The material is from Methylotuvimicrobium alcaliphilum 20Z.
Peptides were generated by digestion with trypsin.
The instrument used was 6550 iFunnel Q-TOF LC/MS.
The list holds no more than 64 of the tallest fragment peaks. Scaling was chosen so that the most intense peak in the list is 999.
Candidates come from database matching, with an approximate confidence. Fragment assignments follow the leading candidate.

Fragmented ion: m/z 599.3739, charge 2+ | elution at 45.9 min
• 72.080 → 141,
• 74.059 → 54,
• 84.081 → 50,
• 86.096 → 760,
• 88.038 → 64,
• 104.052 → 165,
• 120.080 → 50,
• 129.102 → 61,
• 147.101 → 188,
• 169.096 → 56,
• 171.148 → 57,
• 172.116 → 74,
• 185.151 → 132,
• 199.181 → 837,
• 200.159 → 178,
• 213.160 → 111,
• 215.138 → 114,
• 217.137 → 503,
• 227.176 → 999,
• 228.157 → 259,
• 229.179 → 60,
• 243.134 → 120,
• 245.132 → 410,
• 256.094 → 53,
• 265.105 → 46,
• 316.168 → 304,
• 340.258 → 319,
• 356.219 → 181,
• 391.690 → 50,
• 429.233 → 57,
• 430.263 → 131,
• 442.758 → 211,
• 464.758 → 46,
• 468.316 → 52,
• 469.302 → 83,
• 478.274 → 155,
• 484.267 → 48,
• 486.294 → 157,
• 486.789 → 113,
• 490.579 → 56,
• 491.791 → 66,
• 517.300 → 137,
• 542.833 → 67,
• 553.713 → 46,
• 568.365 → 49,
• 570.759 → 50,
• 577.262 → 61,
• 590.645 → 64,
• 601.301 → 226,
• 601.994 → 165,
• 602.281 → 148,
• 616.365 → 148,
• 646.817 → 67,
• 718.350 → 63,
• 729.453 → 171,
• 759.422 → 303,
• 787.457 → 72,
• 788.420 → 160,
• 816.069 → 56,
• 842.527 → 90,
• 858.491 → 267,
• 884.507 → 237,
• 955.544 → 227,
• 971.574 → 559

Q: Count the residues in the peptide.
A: Residues: 11.

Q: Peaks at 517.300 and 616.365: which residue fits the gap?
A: The difference is 99.065, which corresponds to valine (V), residue mass 99.068.

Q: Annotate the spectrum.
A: {"430.263": "y(4)", "517.300": "y(5) +S", "616.365": "y(6) +V", "729.453": "y(7) +L", "842.527": "y(8) +I", "971.574": "y(9) +E", "486.294": "y(9)++", "542.833": "y(10)++ +L", "227.176": "b(2) +LL", "356.219": "b(3) +E", "469.302": "b(4) +I", "129.102": "y(1)-H2O", "199.181": "a(2)", "213.160": "int(LV)", "215.138": "int(LE-CO)", "243.134": "int(LE)", "72.080": "imm. V", "84.081": "imm. K-NH3", "86.096": "imm. L/I"}

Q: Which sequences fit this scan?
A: LLEILVSPVSK, firm, 99%
Probably mixed in: MIAPVLDEIAK [z=2] - b(2) 245.132, b(3) 316.168, y(7) 787.457, y(8) 884.507, y(9) 955.544